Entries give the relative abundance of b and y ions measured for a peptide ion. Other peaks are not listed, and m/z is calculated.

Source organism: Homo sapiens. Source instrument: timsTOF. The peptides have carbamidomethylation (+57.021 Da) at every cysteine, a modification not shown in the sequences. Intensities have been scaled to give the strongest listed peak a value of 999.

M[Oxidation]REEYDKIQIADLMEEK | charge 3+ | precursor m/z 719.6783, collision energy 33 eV
276.155  631 = y2
484.711  797 = b7 2+
538.768  999 = y9 2+
541.253  809 = b8 2+
595.310  564 = y10 2+
649.323  791 = y5
659.358  380 = y11 2+
716.871  564 = y12 2+
725.292  282 = b5
754.856  502 = b12 2+
811.398  398 = b13 2+
835.387  423 = y7
840.319  349 = b6
948.471  570 = y8
968.414  552 = b7
1076.529  294 = y9
1189.613  355 = y10

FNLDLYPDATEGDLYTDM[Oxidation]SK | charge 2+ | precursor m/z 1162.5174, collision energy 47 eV
375.203  402 = b3
381.180  583 = y3
490.230  333 = b4
597.255  666 = y5
603.314  548 = b5
760.318  423 = y6
766.377  624 = b6
873.402  999 = y7
1045.451  298 = y9
1049.494  354 = b9
1275.541  368 = y11
1346.578  430 = y12
1558.658  354 = y14

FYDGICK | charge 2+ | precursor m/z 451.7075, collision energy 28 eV
307.143  338 = y2
420.228  830 = y3
477.249  483 = y4
592.276  741 = y5
755.339  999 = y6

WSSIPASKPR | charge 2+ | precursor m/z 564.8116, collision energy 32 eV
272.172  312 = y2
274.119  359 = b2
361.151  254 = b3
400.267  316 = y3
655.389  999 = y6
768.473  222 = y7
855.505  507 = y8
942.537  355 = y9
954.504  222 = b9

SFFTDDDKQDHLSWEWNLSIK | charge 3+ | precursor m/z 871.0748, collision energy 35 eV
382.176  482 = b3
460.313  401 = y4
483.224  865 = b4
598.251  437 = b5
668.776  696 = b11 2+
706.870  910 = y11 2+
725.318  731 = b12 2+
760.435  687 = y6
768.834  616 = b13 2+
828.305  419 = b7
828.412  839 = y13 2+
889.478  446 = y7
926.395  660 = b15 2+
949.973  740 = y15 2+
1007.487  651 = y16 2+
1065.000  544 = y17 2+
1075.557  330 = y8
1084.458  820 = b9
1115.524  999 = y18 2+
1132.998  865 = b18 2+
1162.589  392 = y9
1189.058  785 = y19 2+
1199.485  410 = b10

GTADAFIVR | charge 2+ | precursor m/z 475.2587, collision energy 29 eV
274.187  372 = y2
345.140  97 = b4
387.271  355 = y3
416.178  164 = b5
534.340  458 = y4
563.246  213 = b6
605.377  536 = y5
676.330  202 = b7
720.404  999 = y6
791.441  345 = y7